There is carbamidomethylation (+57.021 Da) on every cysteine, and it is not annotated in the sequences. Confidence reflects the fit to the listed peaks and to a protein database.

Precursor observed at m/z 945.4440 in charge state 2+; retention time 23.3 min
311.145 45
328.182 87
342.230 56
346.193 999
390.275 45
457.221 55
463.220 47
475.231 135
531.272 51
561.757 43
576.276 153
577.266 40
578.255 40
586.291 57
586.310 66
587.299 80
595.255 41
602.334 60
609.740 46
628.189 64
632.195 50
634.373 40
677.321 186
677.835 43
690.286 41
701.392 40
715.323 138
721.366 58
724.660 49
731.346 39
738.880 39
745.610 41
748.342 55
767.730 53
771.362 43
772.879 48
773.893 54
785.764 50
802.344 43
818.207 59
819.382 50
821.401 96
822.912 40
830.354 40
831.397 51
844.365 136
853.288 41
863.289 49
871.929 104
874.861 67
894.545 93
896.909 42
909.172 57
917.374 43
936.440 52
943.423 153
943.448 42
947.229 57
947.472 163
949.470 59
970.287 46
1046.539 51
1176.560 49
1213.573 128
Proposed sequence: VELDEEEVKAATTEPTE
Conf.: 0.99
Modified residues: none; Theoretical neutral mass: 1888.8789 Da; Share of listed intensity explained: 22%; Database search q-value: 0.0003; Protein match: Bcl-2-like protein 13 (BCL2L13, Q9BXK5); Residues: 378-394; Neutral mass: 1888.873 Da; Specificity: one end was not made by the enzyme; Order not shown by the fragments: V1-E2, L3-E6, A11-E14
Peak identities:
311.145 45 ?
328.182 87 ?
342.230 56 ?
346.193 999 ?
390.275 45 ?
457.221 55 ?
463.220 47 ?
475.231 135 ?
531.272 51 ?
561.757 43 ?
576.276 153 ?
577.266 40 ?
578.255 40 ?
586.291 57 ?
586.310 66 ?
587.299 80 ?
595.255 41 ?
602.334 60 ?
609.740 46 ?
628.189 64 ?
632.195 50 ?
634.373 40 ?
677.321 186 ?
677.835 43 ?
690.286 41 ?
701.392 40 ?
715.323 138 b6
721.366 58 ?
724.660 49 ?
731.346 39 ?
738.880 39 ?
745.610 41 ?
748.342 55 y7
767.730 53 ?
771.362 43 ?
772.879 48 b14²⁺
773.893 54 ?
785.764 50 ?
802.344 43 ?
818.207 59 ?
819.382 50 y8
821.401 96 b15²⁺
822.912 40 ?
830.354 40 ?
831.397 51 y15²⁺
844.365 136 b7
853.288 41 ?
863.289 49 ?
871.929 104 b16²⁺
874.861 67 ?
894.545 93 ?
896.909 42 ?
909.172 57 ?
917.374 43 ?
936.440 52 parent-H2O²⁺
943.423 153 b8
943.448 42 ?
947.229 57 ?
947.472 163 y9
949.470 59 ?
970.287 46 ?
1046.539 51 y10
1176.560 49 ?
1213.573 128 ?

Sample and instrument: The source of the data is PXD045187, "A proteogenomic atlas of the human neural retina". This sample is of Homo sapiens origin. Sample conditions: material: neural retina; clinical group: healthy (no visual impairment). Digestion: chymotrypsin. Analysis was carried out on timsTOF Pro 2.